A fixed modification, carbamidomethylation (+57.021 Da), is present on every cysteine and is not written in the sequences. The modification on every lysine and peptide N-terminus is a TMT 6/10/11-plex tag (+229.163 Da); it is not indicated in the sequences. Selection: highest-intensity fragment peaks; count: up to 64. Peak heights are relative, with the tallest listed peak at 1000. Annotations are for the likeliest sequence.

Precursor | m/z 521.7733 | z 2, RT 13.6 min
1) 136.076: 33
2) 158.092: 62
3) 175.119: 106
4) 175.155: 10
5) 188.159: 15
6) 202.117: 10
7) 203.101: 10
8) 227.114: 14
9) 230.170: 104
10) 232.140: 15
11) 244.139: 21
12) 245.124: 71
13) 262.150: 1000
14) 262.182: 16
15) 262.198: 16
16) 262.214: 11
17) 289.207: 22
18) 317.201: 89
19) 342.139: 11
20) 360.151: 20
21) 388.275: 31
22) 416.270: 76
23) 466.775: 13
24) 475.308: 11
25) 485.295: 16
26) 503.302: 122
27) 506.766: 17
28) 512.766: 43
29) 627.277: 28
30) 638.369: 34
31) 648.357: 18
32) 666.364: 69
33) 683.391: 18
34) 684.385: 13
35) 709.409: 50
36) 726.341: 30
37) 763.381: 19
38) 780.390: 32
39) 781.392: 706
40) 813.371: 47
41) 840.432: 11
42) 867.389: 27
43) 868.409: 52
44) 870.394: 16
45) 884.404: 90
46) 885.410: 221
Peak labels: 175.119: y1, 262.150: y2, 627.277: y5, 726.341: y6, 317.201: b1, 416.270: b2, 503.302: b3, 666.364: b4, 781.392: b5, 158.092: y1-NH3, 244.139: y2-H2O, 245.124: y2-NH3, 360.151: y3-NH3, 485.295: b3-H2O, 648.357: b4-H2O, 763.381: b5-H2O, 289.207: a1, 388.275: a2, 475.308: a3, 638.369: a4, 512.766: precursor-H2O²⁺, 136.076: Y immonium, 230.170: intact tag
Peptide candidates:
* SVSYDSR	99%
Modified residues: only the fixed ones
Elemental formula: C41[13C]4H72N11[15N]O16
Monoisotopic mass: 1041.5294 Da
Backbone bonds with an ion: 6 of 6
Precursor neutral mass: 1041.532 Da
Peptide ends: one end was not made by the enzyme
Order not shown by the fragments: none

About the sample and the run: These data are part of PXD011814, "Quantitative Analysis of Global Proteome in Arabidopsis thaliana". Taxon: Arabidopsis thaliana. The sample: material: seedling. The protein sample was treated with trypsin for digestion. Fragmentation: HCD; instrument: Q Exactive.